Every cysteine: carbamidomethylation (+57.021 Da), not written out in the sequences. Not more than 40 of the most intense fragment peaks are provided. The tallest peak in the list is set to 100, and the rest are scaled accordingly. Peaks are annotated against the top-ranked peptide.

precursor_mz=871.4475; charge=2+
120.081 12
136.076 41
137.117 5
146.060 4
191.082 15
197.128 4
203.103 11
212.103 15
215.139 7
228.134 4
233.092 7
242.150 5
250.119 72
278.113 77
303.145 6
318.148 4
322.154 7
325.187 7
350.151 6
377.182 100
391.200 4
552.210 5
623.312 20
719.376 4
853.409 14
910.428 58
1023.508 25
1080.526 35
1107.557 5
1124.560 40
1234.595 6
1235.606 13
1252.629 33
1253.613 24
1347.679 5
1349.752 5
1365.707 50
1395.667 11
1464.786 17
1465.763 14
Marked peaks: 136.076 imm Y, 197.128 int. TL-H2O, 203.103 y2, 215.139 int. TL, 242.150 int. LQ, 250.119 a2, 278.113 b2, 377.182 b3, 623.312 y5, 719.376 b6, 853.409 y7, 910.428 y8, 1023.508 y9, 1124.560 y10, 1234.595 y11-H2O, 1235.606 y11-NH3, 1252.629 y11, 1347.679 y12-H2O, 1365.707 y12, 1464.786 y13
ID: NYVLQTLGTETYRPS
Estimated confidence: very strong
Other possibilities: none found
Formula: C77H120N20O26 | Bonds covered: 9 of 14 | Protein match: Importin subunit beta-1 (KPNB1, Q14974) | Species: Homo sapiens | Precursor neutral mass: 1740.880 Da | Order not fixed by the main ion series: N1-Y2, T9-E10, T11-R13, P14-S15

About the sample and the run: In terms of species, the sample is from Homo sapiens. The sample: material: cultured cells; fraction: HILIC fraction 9. Spectra were acquired by HCD fragmentation.